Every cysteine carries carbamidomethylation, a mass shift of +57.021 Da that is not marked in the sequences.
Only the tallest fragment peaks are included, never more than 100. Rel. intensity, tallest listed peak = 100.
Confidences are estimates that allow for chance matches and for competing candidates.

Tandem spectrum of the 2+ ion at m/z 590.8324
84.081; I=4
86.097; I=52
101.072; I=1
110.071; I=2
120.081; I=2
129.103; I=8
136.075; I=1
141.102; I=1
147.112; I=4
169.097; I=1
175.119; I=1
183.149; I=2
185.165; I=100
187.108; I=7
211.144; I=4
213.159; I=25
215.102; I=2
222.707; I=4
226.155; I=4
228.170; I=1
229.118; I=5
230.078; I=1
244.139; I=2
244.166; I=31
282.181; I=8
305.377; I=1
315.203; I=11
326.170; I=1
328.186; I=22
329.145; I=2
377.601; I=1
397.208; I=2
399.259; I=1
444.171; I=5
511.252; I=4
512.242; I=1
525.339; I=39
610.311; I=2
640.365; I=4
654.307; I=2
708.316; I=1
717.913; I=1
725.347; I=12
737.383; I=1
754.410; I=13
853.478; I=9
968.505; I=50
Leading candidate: VIDVNDPLAPK (prob. 0.99)
Formula: C53H89N13O17
Theoretical neutral mass: 1179.6499 Da
Mass error: +0.3 ppm
Taxon: Verticillium dahliae
Ions assigned:
185.165	a2
86.097	immonium L/I
968.505	y9
525.339	y5
244.166	y2
213.159	b2
328.186	b3
754.410	y7
315.203	y3
853.478	y8
282.181	PLA internal
129.103	y1-H2O
187.108	DV-CO internal
444.171	DVND internal
229.118	ID internal
226.155	y2-H2O
147.112	y1
640.365	y6
84.081	immonium K-NH3
211.144	PL internal
183.149	PL-CO internal
397.208	DPLA internal
215.102	DV internal
329.145	DVN internal
169.097	AP internal
326.170	DPL internal
737.383	y7-NH3
141.102	AP-CO internal
230.078	ND internal

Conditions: The analysed material came from Verticillium dahliae JR2. Experimental condition: strain: JR2; material: mycelium; medium: simulated xylem medium; time: 2 days; extract: GFP pull-down eluate. Enzyme used for proteolysis: trypsin. Data acquired on Q Exactive HF. Processing: isotope clusters collapsed and converted to charge 1; other peaks left as measured.